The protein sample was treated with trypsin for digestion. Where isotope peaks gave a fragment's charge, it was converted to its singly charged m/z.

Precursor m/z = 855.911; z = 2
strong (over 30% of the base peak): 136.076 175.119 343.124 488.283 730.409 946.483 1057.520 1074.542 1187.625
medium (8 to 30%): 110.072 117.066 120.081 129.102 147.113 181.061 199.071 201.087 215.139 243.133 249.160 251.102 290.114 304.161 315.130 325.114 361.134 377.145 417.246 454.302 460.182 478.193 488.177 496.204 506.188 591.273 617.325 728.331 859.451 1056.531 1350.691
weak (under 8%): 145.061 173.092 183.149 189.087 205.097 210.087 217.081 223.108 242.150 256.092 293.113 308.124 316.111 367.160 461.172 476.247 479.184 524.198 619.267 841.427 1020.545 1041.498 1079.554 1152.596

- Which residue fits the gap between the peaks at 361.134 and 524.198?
  The gap is 163.064, which matches tyrosine (Y), residue mass 163.063.

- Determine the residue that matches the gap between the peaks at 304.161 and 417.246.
  A difference of 113.085 is observed; it matches leucine or isoleucine (L/I), residue mass 113.084.

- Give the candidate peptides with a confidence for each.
  ESGSYIQSELEALER
Confidence: high, 99%

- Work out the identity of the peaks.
  175.12 (y1), 304.16 (y2), 417.25 (y3), 488.28 (y4), 617.33 (y5), 730.41 (y6), 859.45 (y7), 946.48 (y8), 1074.54 (y9), 1187.63 (y10), 1350.69 (y11), 217.08 (b2), 361.13 (b4), 524.20 (b5), 1056.53 (y9-H2O), 1057.52 (y9-NH3), 199.07 (b2-H2O), 256.09 (b3-H2O), 343.12 (b4-H2O), 506.19 (b5-H2O), 619.27 (b6-H2O), 189.09 (a2), 496.20 (a5), 117.07 (internal SG-CO), 145.06 (internal SG), 173.09 (internal EA-CO), 201.09 (internal EA), 215.14 (internal EL-CO), 223.11 (internal SY-CO), 242.15 (internal IQ), 243.13 (internal EL), 251.10 (internal SY), 290.11 (internal GSY-H2O), 308.12 (internal GSY), 136.08 (imm Y)

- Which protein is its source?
  EH domain-binding protein 1 isoform X1 (LOC118276677, A0A9R0DYL5, Spodoptera frugiperda), residues 878 to 892 (other genes whose proteins hold it: 1).